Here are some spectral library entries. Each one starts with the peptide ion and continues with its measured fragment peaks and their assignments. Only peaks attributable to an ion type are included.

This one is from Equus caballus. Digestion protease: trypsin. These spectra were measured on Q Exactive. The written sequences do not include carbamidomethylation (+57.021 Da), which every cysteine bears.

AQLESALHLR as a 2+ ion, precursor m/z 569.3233
158.092[65][y1-17] 172.108[65][a2] 175.119[385][y1] 183.077[531][b2-17] 200.103[999][b2] 215.139[71][int. LE-28]
243.134[61][int. LE] 251.151[85][int. LH] 288.203[117][y2] 313.188[94][b3] 408.236[135][y3-17] 425.262[207][y3]
538.346[166][y4] 609.383[155][y5] 696.415[597][y6] 807.446[94][y7-18] 825.458[526][y7] 938.542[674][y8]
Conf.: 99%

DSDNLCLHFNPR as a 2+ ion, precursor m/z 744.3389
133.043[325][Imm-C(cam)] 158.092[165][y1-17] 175.071[182][a2] 175.119[859][y1] 185.056[350][b2-18] 203.066[341][b2]
230.077[170][int. DN] 255.145[253][y2-17] 272.172[680][y2] 300.083[281][b3-18] 317.109[150][int. SDN] 318.093[203][b3]
369.187[173][y3-17] 386.215[536][y3] 432.136[294][b4] 533.283[731][y4] 545.219[222][b5] 670.343[999][y5]
783.425[595][y6] 943.458[780][y7] 1056.537[254][y8]
Conf.: 99%

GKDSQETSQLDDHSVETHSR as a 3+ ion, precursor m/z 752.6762
169.097[345][b2-17] 175.119[402][y1] 186.124[999][b2] 216.099[395][int. SQ] 225.099[208][int. HS] 253.094[216][int. DH]
262.151[262][y2] 283.140[308][b3-18] 301.151[359][b3] 500.258[568][y4] 629.300[460][y5] 728.369[309][y6]
815.404[825][y7] 952.460[430][y8] 1067.494[203][y9] 1182.513[249][y10] 1295.599[213][y11]
Conf.: 99%

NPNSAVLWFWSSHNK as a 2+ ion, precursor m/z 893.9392
159.092[293][Imm-W] 184.109[357][a2] 195.077[591][b2-17] 212.103[999][b2] 261.155[380][y2] 299.135[294][int. PNS]
309.119[337][b3-17] 370.172[289][int. PNSA] 398.214[420][y3] 467.189[401][b5-17] 485.247[489][y4] 572.278[521][y5]
758.355[400][y6] 905.423[438][y7] 1091.499[346][y8] 1204.581[491][y9]
Conf.: 99%